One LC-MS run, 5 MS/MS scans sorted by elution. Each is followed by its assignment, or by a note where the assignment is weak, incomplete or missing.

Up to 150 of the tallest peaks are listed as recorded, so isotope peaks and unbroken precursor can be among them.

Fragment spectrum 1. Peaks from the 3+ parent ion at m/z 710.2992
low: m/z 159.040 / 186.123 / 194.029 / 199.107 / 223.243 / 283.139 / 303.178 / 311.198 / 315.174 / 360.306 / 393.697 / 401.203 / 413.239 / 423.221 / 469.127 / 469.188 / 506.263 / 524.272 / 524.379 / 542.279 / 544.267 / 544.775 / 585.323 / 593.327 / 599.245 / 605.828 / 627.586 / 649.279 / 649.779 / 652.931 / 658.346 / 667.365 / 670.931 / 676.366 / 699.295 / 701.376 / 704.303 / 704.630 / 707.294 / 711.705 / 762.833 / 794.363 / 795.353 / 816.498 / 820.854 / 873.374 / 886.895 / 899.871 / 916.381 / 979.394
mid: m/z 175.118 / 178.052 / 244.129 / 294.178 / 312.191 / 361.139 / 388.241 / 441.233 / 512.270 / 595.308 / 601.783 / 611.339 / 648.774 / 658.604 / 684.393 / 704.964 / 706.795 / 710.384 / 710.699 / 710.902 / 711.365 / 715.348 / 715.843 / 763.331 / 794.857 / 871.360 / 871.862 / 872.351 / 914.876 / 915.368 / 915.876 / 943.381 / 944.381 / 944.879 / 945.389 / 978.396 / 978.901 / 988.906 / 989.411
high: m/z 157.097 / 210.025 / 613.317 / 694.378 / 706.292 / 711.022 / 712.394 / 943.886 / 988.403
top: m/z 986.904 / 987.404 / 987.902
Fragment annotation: none made
Best match: unknown

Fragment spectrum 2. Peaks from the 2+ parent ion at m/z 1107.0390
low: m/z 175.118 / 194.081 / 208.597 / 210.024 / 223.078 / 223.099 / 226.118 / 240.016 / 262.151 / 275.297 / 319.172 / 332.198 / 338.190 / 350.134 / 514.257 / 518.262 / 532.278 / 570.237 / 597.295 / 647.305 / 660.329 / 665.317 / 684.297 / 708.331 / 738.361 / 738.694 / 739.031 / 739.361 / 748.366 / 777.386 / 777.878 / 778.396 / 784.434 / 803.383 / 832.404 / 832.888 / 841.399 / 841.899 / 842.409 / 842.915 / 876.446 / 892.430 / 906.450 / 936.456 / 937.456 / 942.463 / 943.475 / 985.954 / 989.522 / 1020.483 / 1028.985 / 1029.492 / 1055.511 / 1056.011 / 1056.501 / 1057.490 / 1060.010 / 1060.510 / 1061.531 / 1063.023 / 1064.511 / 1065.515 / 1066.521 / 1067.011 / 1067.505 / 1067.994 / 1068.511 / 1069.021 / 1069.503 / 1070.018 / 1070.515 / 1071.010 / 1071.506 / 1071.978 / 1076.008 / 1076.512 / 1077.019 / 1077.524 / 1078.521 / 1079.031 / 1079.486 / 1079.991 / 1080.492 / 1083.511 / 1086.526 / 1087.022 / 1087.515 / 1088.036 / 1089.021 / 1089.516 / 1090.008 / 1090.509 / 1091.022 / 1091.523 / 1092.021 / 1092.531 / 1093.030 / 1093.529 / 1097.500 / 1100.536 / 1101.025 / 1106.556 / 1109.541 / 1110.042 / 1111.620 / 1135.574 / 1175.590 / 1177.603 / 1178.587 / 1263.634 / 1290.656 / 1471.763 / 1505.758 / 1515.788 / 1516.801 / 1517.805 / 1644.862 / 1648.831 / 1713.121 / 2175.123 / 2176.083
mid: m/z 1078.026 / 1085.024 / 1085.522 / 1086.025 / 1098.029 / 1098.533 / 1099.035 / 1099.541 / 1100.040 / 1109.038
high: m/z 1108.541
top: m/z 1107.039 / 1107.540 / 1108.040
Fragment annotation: none made
Best match: unassigned

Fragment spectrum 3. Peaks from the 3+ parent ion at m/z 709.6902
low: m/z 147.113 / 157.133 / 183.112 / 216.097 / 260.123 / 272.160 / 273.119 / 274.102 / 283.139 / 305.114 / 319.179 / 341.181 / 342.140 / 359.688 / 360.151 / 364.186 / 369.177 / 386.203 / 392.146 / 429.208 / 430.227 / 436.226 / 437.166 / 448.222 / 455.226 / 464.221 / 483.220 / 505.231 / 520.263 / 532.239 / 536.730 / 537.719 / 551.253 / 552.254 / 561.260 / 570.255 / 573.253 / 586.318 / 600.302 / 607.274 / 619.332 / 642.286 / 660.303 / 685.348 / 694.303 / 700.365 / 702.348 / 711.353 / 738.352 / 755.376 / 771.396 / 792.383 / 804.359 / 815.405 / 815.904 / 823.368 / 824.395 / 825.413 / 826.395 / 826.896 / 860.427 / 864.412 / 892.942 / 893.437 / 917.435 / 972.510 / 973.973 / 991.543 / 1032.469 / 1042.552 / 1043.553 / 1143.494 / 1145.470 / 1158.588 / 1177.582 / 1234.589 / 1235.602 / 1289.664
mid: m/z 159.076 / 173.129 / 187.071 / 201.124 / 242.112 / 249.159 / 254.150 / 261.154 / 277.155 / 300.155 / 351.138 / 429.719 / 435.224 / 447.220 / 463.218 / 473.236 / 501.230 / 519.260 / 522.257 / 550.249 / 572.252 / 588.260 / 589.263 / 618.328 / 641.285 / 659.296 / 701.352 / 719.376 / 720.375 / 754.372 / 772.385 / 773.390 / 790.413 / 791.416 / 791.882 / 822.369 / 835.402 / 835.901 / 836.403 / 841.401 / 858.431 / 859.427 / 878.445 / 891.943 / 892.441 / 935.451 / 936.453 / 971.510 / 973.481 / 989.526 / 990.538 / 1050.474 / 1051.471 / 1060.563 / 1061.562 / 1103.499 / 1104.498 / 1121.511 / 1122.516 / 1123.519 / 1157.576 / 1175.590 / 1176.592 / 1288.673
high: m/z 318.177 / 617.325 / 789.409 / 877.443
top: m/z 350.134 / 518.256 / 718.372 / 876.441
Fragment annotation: none made
Best match: no confident match

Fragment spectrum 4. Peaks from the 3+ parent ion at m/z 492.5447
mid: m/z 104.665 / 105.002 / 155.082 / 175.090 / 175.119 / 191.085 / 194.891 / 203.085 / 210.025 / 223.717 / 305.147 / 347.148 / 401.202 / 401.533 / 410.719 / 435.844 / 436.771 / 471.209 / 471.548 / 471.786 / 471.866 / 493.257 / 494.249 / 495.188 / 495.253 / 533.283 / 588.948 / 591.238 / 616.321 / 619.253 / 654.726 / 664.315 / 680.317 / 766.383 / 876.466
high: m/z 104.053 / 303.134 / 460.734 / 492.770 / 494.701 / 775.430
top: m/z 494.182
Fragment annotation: none made
Best match: unknown

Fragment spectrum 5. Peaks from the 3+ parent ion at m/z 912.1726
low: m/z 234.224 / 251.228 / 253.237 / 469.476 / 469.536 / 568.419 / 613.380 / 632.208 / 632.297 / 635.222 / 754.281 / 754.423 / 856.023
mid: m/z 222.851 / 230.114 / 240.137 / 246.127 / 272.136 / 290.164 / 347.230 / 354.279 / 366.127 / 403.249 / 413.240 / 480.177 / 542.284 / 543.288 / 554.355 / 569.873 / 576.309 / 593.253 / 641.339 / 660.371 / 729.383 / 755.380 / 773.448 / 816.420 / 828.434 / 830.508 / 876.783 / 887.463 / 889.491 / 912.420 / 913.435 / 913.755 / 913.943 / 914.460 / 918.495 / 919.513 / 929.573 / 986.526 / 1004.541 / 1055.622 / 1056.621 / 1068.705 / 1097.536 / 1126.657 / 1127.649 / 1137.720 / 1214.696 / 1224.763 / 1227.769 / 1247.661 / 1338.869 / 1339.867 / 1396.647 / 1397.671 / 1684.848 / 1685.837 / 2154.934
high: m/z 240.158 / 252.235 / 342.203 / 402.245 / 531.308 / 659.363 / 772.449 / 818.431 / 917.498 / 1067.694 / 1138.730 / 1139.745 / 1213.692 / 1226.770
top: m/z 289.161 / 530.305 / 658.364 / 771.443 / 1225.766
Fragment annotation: none made
Best match: none found

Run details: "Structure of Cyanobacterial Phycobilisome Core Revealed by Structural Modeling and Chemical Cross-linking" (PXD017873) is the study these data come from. The sample under study is from Synechocystis sp. PCC 6803 substr. GT-S. The digest was prepared with trypsin. Spectra were acquired on Q Exactive HF.